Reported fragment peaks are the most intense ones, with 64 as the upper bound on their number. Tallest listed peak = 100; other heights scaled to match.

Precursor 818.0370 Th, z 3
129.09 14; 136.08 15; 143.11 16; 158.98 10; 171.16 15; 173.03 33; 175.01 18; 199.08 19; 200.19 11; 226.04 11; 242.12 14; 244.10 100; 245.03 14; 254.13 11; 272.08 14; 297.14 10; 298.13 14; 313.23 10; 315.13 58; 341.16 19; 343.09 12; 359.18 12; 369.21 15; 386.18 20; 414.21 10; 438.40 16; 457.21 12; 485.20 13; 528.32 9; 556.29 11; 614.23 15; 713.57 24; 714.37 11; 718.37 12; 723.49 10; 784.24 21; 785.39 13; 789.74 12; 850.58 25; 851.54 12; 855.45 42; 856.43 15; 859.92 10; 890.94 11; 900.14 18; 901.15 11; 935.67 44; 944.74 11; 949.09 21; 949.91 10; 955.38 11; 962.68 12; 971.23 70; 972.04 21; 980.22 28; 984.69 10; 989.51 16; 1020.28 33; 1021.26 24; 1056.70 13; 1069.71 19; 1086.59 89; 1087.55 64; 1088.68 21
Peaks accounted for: 173.03 b2, 175.01 y1, 226.04 b3-H2O, 244.10 b3, 297.14 b4-H2O, 315.13 b4, 414.21 b5, 457.21 a6, 485.20 b6, 528.32 a7, 556.29 b7, 718.37 y7, 723.49 b15-H2O^2, 850.58 y17-H3PO4^2, 935.67 y19-H3PO4^2, 949.09 y18^2, 971.23 y20-H3PO4^2, 984.69 y19^2, 989.51 y10, 1020.28 y20^2, 1069.71 y21^2, 1086.59 y11, 1087.55 y11 iso1
Sequence: DGAAVAAVSADRDS[Phospho]PPCAGLNATSR (strong, 95%)
Chemical formula: C95H159N32O40PS
Calculated monoisotopic mass: 2451.0850 Da
Explained intensity: 52%
Backbone bonds with an ion: 10 of 24
Protein match: Gap junction gamma-2 protein (Gjc2, Q8BQU6)
Position in protein: 359-383
Measured neutral mass: 2451.089 Da

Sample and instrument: Organism(s): Mus musculus. Acquisition instrument: Orbitrap Fusion Lumos. Fragment m/z values are accurate only to about 0.5.